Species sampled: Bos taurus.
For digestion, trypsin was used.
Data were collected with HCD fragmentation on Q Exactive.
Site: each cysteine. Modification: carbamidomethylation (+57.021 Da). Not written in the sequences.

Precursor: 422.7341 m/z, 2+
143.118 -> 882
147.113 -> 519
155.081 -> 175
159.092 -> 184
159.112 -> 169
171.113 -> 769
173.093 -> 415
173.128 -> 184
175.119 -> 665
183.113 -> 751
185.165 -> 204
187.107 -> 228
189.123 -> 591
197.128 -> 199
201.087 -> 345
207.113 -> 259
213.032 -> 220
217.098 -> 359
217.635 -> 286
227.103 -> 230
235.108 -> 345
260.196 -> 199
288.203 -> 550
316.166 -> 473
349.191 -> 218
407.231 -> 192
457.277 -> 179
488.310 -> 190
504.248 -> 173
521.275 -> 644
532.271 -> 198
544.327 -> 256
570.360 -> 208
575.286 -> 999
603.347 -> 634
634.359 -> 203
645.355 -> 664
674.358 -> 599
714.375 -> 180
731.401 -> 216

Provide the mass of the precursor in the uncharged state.
It comes to 843.454 Da, via (m/z − 1.00728) × 2.

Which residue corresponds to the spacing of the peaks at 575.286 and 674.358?
The gap equals 99.072 and corresponds to valine (V), which has a residue mass of 99.068.

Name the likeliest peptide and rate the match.
1. AVVPEMAK (confidence 95%)

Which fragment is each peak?
| m/z | ion |
|---|---|
| 143.118 | a2 |
| 147.113 | y1 |
| 171.113 | b2 |
| 349.191 | y3 |
| 575.286 | y5 |
| 674.358 | y6 |

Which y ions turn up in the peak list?
y1, y3, y5 and y6.

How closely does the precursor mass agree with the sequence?
+1.4 ppm, based on a calculated m/z of 422.7335.

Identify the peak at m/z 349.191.
The signal at m/z 349.191 corresponds to y3, namely the last 3 residues (MAK), charge 1+.

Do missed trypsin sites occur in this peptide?
Count: 0.